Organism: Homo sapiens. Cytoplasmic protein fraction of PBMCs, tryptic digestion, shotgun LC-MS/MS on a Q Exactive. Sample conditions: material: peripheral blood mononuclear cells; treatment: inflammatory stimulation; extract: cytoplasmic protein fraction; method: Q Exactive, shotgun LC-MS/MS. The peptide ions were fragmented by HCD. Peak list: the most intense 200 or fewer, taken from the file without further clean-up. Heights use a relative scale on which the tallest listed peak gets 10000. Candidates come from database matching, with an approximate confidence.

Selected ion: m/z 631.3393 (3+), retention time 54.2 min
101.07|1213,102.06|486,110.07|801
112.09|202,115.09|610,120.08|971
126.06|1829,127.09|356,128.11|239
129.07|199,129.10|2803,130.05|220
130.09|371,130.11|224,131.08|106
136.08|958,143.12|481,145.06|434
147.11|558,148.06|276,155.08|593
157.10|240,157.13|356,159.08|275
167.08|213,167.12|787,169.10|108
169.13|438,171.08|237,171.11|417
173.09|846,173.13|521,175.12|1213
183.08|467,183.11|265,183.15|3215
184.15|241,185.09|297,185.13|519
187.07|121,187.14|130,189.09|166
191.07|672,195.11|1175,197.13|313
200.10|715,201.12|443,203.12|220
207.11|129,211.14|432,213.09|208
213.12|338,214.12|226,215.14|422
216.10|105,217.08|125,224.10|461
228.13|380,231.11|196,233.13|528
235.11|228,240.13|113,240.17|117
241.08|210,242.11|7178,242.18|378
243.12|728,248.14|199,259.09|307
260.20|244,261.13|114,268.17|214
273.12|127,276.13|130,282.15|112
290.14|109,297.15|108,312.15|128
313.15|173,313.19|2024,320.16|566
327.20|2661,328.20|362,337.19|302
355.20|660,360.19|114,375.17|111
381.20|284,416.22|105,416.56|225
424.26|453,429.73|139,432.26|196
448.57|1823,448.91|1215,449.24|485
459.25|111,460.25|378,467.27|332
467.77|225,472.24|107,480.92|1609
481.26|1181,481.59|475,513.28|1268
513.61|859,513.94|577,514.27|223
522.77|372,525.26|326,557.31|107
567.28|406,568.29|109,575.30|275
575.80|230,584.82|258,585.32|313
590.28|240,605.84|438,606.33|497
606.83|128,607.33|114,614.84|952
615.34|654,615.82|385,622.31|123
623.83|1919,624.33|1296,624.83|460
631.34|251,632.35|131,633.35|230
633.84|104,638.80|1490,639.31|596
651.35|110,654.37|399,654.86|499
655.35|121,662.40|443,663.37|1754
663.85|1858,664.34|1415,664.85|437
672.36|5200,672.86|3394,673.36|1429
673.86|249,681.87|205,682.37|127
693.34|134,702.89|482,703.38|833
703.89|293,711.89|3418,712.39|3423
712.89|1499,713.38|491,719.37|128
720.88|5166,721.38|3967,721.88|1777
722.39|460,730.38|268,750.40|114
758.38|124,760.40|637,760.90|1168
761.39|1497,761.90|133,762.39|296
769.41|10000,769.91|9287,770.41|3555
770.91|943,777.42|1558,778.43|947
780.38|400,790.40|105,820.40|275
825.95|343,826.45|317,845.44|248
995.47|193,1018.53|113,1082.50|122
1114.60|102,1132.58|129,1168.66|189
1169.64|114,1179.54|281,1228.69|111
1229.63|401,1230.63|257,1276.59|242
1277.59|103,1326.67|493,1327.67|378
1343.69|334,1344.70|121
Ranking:
1) SGPLPPPPSERPPPPVRD - 99%
Modifications: none | Monoisotopic mass: 1890.9952 Da | Precursor error: +0.5 ppm | Bonds covered: 12 of 17 | From protein: WAS/WASL-interacting protein family member 1 (WIPF1, O43516) | Position in protein: 354-371 | Taxon: Homo sapiens | Residues whose order the peaks leave open: S1-G2, S9-E10, R17-D18
Explained peaks:
102.06	immonium E
112.09	immonium R-NH3
127.09	int. GP-CO
145.06	b2
155.08	int. GP
157.10	int. PS-CO
167.08	int. PS-H2O
169.13	int. PV-CO
183.15	int. PL-CO
184.15	int. PL-CO isotope
185.09	int. PS
189.09	int. SE-CO
195.11	y3++
197.13	int. PV
211.14	int. PL
214.12	a3
217.08	int. SE
224.10	b3-H2O
242.11	b3
243.12	b3 isotope
268.17	int. GPL
273.12	y2-NH3
282.15	int. PPS
290.14	y2
327.20	a4
328.20	a4 isotope
337.19	b4-H2O
355.20	b4
467.27	y8++
467.77	y8++ isotope
567.28	int. PPSER
568.29	int. PPSER isotope
575.30	y10++
575.80	y10++ isotope
623.83	y11++
624.33	y11++ isotope
624.83	y11++ 2nd isotope
631.34	prec+++
655.35	b13++
664.34	int. PPPSER
672.36	y12++
672.86	y12++ isotope
673.36	y12++ 2nd isotope
673.86	y12++ 3rd isotope
720.88	y13++
721.38	y13++ isotope
721.88	y13++ 2nd isotope
722.39	y13++ 3rd isotope
760.40	y7-NH3
760.90	y14-NH3++
761.39	y14-NH3++ isotope
761.90	y14-NH3++ 2nd isotope
769.41	y14++
769.91	y14++ isotope
770.41	y14++ 2nd isotope
770.91	y14++ 3rd isotope
777.42	y7
778.43	y7 isotope
825.95	y15++
826.45	y15++ isotope
1132.58	y10-NH3
1229.63	y11-NH3
1230.63	y11-NH3 isotope
1326.67	y12-NH3
1327.67	y12-NH3 isotope
1343.69	y12
1344.70	y12 isotope